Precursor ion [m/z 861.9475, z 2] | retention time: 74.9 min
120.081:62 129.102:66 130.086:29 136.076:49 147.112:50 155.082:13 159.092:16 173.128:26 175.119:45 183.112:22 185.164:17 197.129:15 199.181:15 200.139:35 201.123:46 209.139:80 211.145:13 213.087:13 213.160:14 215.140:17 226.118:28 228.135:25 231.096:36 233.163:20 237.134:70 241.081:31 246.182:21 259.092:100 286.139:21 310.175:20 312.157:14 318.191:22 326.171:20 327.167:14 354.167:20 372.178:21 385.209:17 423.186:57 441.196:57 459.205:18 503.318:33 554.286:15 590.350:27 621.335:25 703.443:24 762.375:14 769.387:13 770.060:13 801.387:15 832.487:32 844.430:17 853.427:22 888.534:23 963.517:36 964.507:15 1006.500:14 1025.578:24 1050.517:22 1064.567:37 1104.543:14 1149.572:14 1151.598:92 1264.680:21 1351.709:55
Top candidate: EEISLSTMELSGTVVK (almost certain, 99%)
PTMs: none | Elemental formula: C73H127N17O28S | Intensity explained: 49% | Backbone bonds with an ion: 12 of 15 | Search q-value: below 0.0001 | Protein: Pleckstrin-2 (Plek2, Q9WV52) | Position in protein: 235-250 | Stretches of unproven order: G12-V14
Explained peaks: 129.102 -> y1-H2O, 130.086 -> y1-NH3, 147.112 -> y1, 173.128 -> int. IS-CO, 183.112 -> int. IS-H2O, 201.123 -> int. IS, 231.096 -> a2, 241.081 -> b2-H2O, 246.182 -> y2, 259.092 -> b2, 354.167 -> b3-H2O, 372.178 -> b3, 441.196 -> b4-H2O, 459.205 -> b4, 503.318 -> y5, 554.286 -> b5-H2O, 590.350 -> y6, 703.443 -> y7, 832.487 -> y8, 853.427 -> precursor-NH3++, 963.517 -> y9, 1064.567 -> y10, 1151.598 -> y11, 1264.680 -> y12, 1351.709 -> y13

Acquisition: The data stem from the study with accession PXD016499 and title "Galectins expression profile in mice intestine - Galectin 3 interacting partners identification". The sample was obtained from Mus musculus. Sample details: strain: C57BL/6; material: jejunum enterocytes. Enzyme used for proteolysis: trypsin. Tandem mass spectra were obtained by HCD.